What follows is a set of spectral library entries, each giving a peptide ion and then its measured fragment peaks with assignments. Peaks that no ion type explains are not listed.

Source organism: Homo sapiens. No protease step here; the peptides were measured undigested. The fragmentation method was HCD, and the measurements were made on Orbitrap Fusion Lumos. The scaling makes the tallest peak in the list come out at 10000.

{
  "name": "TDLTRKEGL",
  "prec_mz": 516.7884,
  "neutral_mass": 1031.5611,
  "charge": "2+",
  "peaks": [[189.087, 1870, "a2"], [189.124, 1044, "y2"], [217.082, 3909, "b2"], [352.210, 925, "y6^2+"], [408.751, 10000, "y7^2+"], [413.725, 1507, "b7-H2O^2+"], [422.730, 3512, "b7^2+"], [451.241, 2051, "b8^2+"], [466.264, 4089, "y8^2+"], [507.784, 3924, "precursor-H2O^2+"], [587.315, 849, "b5"], [602.364, 1152, "y5"], [685.399, 939, "y6-H2O"], [686.388, 793, "y6-NH3"], [703.410, 5929, "y6"], [715.410, 2052, "b6"], [816.495, 6938, "y7"], [844.457, 1049, "b7"], [931.521, 2242, "y8"]]
}
Probability: 99%